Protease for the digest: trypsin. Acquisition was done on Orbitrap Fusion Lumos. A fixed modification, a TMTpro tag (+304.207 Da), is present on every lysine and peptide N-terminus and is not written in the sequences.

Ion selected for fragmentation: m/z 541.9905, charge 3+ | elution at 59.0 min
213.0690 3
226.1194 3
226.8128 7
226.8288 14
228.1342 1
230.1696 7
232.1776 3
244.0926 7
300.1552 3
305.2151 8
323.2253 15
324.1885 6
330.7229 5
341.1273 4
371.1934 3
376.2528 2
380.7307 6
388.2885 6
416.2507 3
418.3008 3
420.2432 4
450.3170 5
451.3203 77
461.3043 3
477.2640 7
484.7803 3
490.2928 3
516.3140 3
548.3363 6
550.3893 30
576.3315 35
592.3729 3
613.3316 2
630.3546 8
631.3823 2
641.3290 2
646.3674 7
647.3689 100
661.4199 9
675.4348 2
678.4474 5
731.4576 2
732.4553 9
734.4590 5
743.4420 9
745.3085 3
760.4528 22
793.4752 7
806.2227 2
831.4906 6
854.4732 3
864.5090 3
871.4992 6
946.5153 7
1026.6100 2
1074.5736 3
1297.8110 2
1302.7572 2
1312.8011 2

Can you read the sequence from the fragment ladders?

The precursor m/z of 541.9905 at charge 3+ translates to a neutral mass of 1622.950 Da.

y ladder from the C-terminus, baseline water + proton = 19.018:
y1 451.3203: +432.3025 = K(+304.21)
y2 550.3893: +99.0690 = V
y3 678.4474: +128.0581 = Q
y4 793.4752: +115.0278 = D
y5 864.5090: +71.0338 = A
Last y -> MH+ (whole peptide): 759.45 = residues not identified by this step

Series: b; read from: N-terminus; start: a proton (1.007):
b1 420.2432: +419.2359 = D with the terminal +304.21
b2 477.2640: +57.0208 = G
b3 576.3315: +99.0675 = V
b4 647.3689: +71.0374 = A
b5 760.4528: +113.0839 = L/I
b6 831.4906: +71.0378 = A
b7 946.5153: +115.0247 = D
b8 1074.5736: +128.0583 = Q
Step from the final b ion to the whole peptide (MH+ - H2O): 531.37 = a mass that would fit K(+304.21) + V

The match is DGVALADQVK (calculated mass 1622.949 Da). The mass differences alone cannot distinguish L from I.

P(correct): 0.99
Explained peaks: internal QV = 228.1342, internal DQ = 244.0926, internal LAD = 300.1552, cleaved tag = 305.2151, internal ALAD = 371.1934, b1 = 420.2432, y1 = 451.3203, b2 = 477.2640, a3 = 548.3363, y2 = 550.3893, b3 = 576.3315, b4 = 647.3689, y3-NH3 = 661.4199, y3 = 678.4474, a5 = 732.4553, b5 = 760.4528, y4 = 793.4752, b6 = 831.4906, y5 = 864.5090, b7 = 946.5153, b8 = 1074.5736